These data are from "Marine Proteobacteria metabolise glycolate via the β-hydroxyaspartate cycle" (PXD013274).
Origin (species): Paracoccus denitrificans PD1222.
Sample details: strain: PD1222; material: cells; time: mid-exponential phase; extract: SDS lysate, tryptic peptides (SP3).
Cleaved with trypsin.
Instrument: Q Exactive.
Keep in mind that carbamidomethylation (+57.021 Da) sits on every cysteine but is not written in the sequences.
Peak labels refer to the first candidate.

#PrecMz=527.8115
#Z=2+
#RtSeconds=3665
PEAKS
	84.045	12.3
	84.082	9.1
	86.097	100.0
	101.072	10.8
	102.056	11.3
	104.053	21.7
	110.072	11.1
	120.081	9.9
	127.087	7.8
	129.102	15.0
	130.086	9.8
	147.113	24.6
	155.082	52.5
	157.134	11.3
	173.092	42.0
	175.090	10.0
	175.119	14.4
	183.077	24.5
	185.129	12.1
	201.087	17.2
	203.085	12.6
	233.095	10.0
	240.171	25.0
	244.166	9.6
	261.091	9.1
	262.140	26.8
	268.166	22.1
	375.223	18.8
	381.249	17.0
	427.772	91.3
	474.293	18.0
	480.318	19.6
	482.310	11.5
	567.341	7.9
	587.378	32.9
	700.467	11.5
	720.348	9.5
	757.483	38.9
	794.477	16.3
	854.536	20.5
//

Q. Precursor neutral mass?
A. Neutral mass: 1053.608 Da; formula: (m/z − 1.00728) × 2.

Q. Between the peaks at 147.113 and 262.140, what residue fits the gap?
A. The two peaks differ by 115.027; this matches aspartate (D), residue mass 115.027.

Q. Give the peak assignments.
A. 147.113: y1 +K; 262.140: y2 +D; 375.223: y3 +I; 474.293: y4 +V; 587.378: y5 +L; 700.467: y6 +I; 757.483: y7 +G; 854.536: y8 +P; 427.772: y8^2; 201.087: b2 +EA; 129.102: y1-H2O; 130.086: y1-NH3; 183.077: b2-H2O; 102.056: a1; 173.092: a2; 127.087: int. PG-CO; 155.082: int. PG; 268.166: int. PGI; 381.249: int. PGIL; 480.318: int. PGILV; 84.045: immonium E-H2O; 84.082: immonium K-NH3; 86.097: immonium L/I

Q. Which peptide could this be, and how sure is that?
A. EAPGILVIDK [99%]

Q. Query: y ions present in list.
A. y1, y2, y3, y4, y5, y6, y7 and y8.

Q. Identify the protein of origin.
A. Aspartate-semialdehyde dehydrogenase (asd, A1B5R5), residues 266 to 275.